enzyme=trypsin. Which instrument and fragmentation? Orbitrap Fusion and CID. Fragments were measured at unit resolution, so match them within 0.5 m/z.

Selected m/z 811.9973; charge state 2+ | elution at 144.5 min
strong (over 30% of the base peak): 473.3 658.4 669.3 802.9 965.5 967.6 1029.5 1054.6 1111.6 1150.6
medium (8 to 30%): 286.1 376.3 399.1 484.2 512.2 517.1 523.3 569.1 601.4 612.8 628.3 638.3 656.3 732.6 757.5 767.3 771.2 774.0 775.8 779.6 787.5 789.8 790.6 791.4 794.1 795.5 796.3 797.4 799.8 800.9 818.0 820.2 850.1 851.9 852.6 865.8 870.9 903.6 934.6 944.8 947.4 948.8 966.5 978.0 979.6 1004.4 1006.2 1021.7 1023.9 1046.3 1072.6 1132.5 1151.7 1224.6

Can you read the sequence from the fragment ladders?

With m/z 811.9973 and charge 2+, the precursor has a neutral mass of 1621.980 Da.

y ladder, starting at 19.018 for water plus a proton, read from the C-terminus:
y1 376.3: +357.3 = K(+229.16)
y2 473.3: +97.0 = P
y3 601.4: +128.1 = Q
y4 658.4: +57.0 = G
y5 757.5: +99.1 = V
y7 967.6: +210.1 = perhaps L/I + P (order unknown)
y8 1054.6: +87.0 = S
y9 1111.6: +57.0 = G
y10 1224.6: +113.0 = L/I
Last y ion to whole peptide (MH+): 398.4 = a gap (residues unknown)

With a proton (1.007) as the starting point, the b ladder from the N-terminus reads:
b2 286.1: +285.1 = perhaps E + R, or V + W (order unknown)
b4 512.2: +226.1 = perhaps E + P, or L/I + L/I (order unknown)
b6 656.3: +144.1 = perhaps G + S (order unknown)
b(n) 965.5: +309.2 = a gap (residues unknown)
b(n) 1150.6: +185.1 = perhaps A + N, or G + Q (order unknown)
Gap from the last b ion to MH+ - H2O: 454.4 = perhaps K(+229.16) + P (order unknown)

b 286.1 plus y 1224.6 differs from the neutral mass plus two protons by 113.3 = L/I

Putting the steps together: [gap 285.1]LLGS[gap 210.1]VGQPK[TMT6plex]. This is not a full sequence. I and L are not distinguished.

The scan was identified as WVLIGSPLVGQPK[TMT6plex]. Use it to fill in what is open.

Gap 285.1 -> WV (285.148)
Gap 210.1 -> PL (210.137)
Whole peptide: calculated 1621.976 Da, measured 1621.980.

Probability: 99%
Peak assignments:
  286.1 b2
  376.3 y1
  473.3 y2
  484.2 a4 or y7^2
  512.2 b4
  601.4 y3
  638.3 b6-H2O
  656.3 b6
  658.4 y4
  669.3 y11^2
  757.5 y5
  802.9 precursor-H2O^2
  965.5 b9
  966.5 b9 iso1
  967.6 y7
  1054.6 y8
  1111.6 y9
  1150.6 b11
  1151.7 b11 iso1
  1224.6 y10